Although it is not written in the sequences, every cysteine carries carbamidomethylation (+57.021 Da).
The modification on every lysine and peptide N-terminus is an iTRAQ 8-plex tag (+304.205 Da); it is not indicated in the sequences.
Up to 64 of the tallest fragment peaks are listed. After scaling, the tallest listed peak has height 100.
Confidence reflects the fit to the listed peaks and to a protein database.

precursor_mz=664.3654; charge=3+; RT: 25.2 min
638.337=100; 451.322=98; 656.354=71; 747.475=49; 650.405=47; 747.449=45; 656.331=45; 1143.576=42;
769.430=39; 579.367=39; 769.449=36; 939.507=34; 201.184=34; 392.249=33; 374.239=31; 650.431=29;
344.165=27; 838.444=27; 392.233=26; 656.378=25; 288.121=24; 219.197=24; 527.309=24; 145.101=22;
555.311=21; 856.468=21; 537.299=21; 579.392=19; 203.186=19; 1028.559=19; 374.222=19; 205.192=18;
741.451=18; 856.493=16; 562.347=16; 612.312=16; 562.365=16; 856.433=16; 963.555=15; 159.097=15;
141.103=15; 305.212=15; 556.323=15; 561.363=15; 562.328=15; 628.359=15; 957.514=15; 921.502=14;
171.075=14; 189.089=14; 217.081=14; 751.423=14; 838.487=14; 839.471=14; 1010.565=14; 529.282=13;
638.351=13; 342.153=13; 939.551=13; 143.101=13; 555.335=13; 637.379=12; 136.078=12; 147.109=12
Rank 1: SYTLSTADTPAQK
Confidence: confident, 99%
Elemental formula: C73[13C]14H143N21[15N]2O29
Theoretical neutral mass: 1990.0832 Da
Error: -4.5 ppm
Cleavages seen: 12 of 12
Protein: C5a anaphylatoxin chemotactic receptor 1 (C5AR1, A0ABI8ACR0)
Organism: Felis catus
Neutral mass: 1990.074 Da
Order taken from the database: none
Identified fragments: {"136.078": "immonium Y", "189.089": "int ST", "217.081": "int DT", "288.121": "int TAD", "305.212": "tag ion", "374.239": "y4(2+)", "392.249": "b1", "451.322": "y1", "527.309": "a2", "537.299": "b2-18", "555.311": "b2", "562.347": "y2-17", "579.367": "y2", "628.359": "a3", "638.351": "b3-18", "650.405": "y3", "656.354": "b3", "741.451": "a4", "747.475": "y4", "751.423": "b4-18", "769.449": "b4", "856.468": "b5", "939.507": "b6-18", "957.514": "b6", "963.555": "y6", "1010.565": "b7-18", "1028.559": "b7", "1143.576": "b8"}

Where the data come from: Sample organism: Felis catus. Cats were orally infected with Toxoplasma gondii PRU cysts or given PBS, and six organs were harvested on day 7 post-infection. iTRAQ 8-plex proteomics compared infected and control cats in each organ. Experimental condition: time: 7 days post-infection. Protein cleavage by trypsin. The mass spectrometer was TripleTOF 5600.